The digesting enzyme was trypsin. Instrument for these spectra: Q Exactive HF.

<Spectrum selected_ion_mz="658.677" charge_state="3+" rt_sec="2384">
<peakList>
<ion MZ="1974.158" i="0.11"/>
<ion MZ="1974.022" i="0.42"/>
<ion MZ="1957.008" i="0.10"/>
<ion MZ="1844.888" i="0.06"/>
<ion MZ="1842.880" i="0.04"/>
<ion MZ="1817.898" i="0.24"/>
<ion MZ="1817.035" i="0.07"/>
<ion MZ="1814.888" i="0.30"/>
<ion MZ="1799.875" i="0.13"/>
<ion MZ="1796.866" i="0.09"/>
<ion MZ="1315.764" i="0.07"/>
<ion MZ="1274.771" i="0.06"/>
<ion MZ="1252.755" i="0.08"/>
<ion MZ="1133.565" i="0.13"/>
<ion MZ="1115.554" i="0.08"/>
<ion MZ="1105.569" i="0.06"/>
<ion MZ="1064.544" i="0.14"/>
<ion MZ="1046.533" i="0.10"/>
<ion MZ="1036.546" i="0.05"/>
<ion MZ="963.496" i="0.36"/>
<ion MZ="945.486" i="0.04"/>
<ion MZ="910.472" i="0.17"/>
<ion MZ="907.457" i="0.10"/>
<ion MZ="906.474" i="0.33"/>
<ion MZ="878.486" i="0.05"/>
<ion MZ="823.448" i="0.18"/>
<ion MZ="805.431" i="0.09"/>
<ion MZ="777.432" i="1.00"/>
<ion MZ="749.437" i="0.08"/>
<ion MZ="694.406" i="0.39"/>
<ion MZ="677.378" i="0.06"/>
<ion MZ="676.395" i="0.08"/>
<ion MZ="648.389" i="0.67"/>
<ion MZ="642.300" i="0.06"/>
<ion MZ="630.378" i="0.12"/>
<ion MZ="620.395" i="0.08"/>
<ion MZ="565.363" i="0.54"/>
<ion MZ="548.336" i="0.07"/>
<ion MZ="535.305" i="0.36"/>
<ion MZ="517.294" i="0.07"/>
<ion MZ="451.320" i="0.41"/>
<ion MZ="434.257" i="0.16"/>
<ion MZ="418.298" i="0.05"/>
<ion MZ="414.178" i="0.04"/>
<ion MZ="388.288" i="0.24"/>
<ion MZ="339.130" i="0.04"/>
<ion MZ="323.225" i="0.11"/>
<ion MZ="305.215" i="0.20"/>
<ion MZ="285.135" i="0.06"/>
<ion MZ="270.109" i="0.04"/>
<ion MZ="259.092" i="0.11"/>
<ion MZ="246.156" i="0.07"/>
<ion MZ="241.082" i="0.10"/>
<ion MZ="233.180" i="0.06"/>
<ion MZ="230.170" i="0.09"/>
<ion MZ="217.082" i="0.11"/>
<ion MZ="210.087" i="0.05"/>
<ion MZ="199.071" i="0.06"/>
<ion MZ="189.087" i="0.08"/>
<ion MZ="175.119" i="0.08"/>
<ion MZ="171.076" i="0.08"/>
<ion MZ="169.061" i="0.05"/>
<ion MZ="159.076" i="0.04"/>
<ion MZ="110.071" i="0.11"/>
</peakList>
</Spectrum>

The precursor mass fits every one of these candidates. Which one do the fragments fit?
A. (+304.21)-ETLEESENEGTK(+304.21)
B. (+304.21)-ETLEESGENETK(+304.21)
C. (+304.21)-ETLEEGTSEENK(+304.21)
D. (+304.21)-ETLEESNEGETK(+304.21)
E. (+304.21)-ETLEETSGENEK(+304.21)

C fits best.

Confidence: confident, 99%
Fragment matches: y1 +K(+304.21) (451.320), y2 +N (565.363), y3 +E (694.406), y4 +E (823.448), y5 +S (910.472), b1 +(+304.21)-E (434.257), b2 +T (535.305), b3 +L (648.389), b4 +E (777.432), b5 +E (906.474), b6 +G (963.496), b7 +T (1064.544), y2-NH3 (548.336), y3-H2O (676.395), y3-NH3 (677.378), y4-H2O (805.431), b2-H2O (517.294), b3-H2O (630.378), b6-H2O (945.486), b7-H2O (1046.533), b8-H2O (1133.565), a3 (620.395), a4 (749.437), a7 (1036.546), parent (1974.022), int. GT (159.076), int. TS-H2O (171.076), int. TS (189.087), int. SE-H2O (199.071), int. SE (217.082), int. EE-H2O (241.082), int. EE (259.092), cleaved tag (305.215)